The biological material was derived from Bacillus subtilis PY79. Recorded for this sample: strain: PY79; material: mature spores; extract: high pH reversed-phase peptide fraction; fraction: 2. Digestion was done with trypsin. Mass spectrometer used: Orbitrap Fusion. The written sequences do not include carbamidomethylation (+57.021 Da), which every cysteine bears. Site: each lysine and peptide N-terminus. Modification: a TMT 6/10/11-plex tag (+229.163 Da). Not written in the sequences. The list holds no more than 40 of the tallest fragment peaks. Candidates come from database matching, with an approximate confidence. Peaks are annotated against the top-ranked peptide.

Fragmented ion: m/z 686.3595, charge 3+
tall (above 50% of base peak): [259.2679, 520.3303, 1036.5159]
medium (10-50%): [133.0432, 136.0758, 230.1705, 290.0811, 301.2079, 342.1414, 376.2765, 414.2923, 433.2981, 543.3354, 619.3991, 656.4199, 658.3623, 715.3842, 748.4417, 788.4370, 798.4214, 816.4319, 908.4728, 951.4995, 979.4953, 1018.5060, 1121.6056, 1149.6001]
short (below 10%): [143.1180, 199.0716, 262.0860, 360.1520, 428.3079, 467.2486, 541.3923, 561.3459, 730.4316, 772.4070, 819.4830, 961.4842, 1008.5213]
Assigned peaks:
133.04 Imm-C(cam)
136.08 Imm-Y
230.17 tag ion
262.09 int CE-28
290.08 int CE
301.21 b1
376.28 y1
414.29 b2
433.30 y2
520.33 y3
543.34 b3
619.40 y4
658.36 b4
715.38 b5
730.43 y5-18
748.44 y5
788.44 a6
798.42 b6-18
816.43 b6
908.47 y6
951.50 a7
961.48 b7-18
979.50 b7
1008.52 a8
1018.51 b8-18
1036.52 b8
1121.61 a9
1149.60 b9
Proposed peptide: AIEN(+0.98)GTYGICEVSGK (very strong)
Monoisotopic mass: 2056.0553 Da; Mass error: +0.7 ppm; Share of listed intensity explained: 83%; Bond coverage: 14 of 14; From protein: Uncharacterized protein YteA (yteA, P42408); Taxon: Bacillus subtilis; Precursor neutral mass: 2056.057 Da